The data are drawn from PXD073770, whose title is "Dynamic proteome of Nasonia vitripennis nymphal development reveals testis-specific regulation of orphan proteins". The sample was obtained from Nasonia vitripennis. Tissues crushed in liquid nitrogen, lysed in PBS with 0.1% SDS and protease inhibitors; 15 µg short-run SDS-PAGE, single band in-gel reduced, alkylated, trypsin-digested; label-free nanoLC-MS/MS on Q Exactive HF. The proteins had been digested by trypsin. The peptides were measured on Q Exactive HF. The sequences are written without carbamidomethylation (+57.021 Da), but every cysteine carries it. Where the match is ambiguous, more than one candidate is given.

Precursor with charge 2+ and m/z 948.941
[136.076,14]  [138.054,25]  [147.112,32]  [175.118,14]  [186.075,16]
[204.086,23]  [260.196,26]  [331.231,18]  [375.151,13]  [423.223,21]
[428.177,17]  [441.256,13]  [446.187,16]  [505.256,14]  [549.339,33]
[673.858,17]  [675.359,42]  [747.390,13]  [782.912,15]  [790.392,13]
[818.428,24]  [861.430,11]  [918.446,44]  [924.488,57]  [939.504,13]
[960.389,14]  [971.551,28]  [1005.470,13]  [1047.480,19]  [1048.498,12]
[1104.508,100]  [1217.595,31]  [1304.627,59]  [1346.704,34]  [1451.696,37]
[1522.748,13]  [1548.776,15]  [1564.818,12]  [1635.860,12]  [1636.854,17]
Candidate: STDAAFSLGEGADGLACVR 0.99
Share of listed intensity explained: 46%
Bonds covered: 12 of 18
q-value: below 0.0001
Neutral mass: 1895.867 Da
Explained peaks: y11 = 1104.508, y13 = 1304.627, y9 = 918.446, y6 = 675.359, y14 = 1451.696, y12 = 1217.595, y10 = 1047.480, b5-H2O = 428.177, b5 = 446.187, y1 = 175.118, y4 = 505.256, y7 = 790.392, b4 = 375.151, y15 = 1522.748, y8 = 861.430